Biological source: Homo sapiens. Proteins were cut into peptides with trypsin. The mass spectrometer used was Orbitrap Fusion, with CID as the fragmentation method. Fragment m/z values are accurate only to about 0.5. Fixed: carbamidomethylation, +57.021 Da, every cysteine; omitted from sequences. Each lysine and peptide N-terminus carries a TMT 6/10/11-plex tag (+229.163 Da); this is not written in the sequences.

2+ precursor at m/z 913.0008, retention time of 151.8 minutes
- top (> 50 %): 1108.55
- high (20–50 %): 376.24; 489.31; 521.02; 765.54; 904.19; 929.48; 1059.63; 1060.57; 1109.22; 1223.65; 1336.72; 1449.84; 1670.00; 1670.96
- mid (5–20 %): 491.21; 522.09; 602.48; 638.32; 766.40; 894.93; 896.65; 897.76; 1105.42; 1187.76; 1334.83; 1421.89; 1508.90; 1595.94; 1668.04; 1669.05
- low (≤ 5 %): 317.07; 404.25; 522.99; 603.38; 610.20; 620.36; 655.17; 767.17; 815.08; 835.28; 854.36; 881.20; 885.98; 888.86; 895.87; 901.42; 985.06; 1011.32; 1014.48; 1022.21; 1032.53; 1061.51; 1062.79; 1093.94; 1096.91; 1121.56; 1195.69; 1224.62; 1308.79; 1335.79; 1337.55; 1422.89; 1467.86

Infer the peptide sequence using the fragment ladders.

The precursor at m/z 913.0008, charge 2+, has a neutral mass of 1823.987 Da.

y fragments, read from the C-terminus, starting with one water and one proton (19.018):
y2 489.31: +470.29 = a gap, perhaps K(+229.16) + L/I
y3 602.48: +113.17 = L/I
y4 765.54: +163.06 = Y
y5 896.65: +131.11 = M
y6 1059.63: +162.98 = Y
y7 1187.76: +128.13 = Q
y8 1334.83: +147.07 = F
y9 1421.89: +87.06 = S
y10 1508.90: +87.01 = S
From the final y ion to the whole peptide (MH+): 316.09 = S with the terminal +229.16

b series, reading in from the N-terminus, initial value a proton (1.007):
b2 404.25: +403.24 = perhaps S + S, after taking off the terminal +229.16
b3 491.21: +86.96 = S
b4 638.32: +147.11 = F
b6 929.48: +291.16 = a gap, perhaps C(+57.02) + M, or Q + Y
b7 1060.57: +131.09 = M
b8 1223.65: +163.08 = Y
b9 1336.72: +113.07 = L/I
b10 1449.84: +113.12 = L/I
The gap from the last b ion to the whole peptide (MH+, less water) is 357.14, which corresponds to K(+229.16)

Sequence matched: SSSFQYMYLLK (theoretical mass 1823.990 Da). Caveat: nothing in these steps tells L from I.

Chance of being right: 99%
Annotated peaks:
489.31 y2
602.48 y3
765.54 y4
896.65 y5
1059.63 y6
1187.76 y7
1334.83 y8
1421.89 y9
1508.90 y10
404.25 b2
491.21 b3
638.32 b4
929.48 b6
1060.57 b7
1223.65 b8
1336.72 b9
1449.84 b10
620.36 b4-H2O
1032.53 a7
1195.69 a8
1308.79 a9
376.24 a2 or y1
904.19 parent-H2O^2+
603.38 y3 isotope
897.76 y5 isotope
1061.51 b7 isotope
1224.62 b8 isotope
1335.79 y8 isotope
1337.55 b9 isotope
1422.89 y9 isotope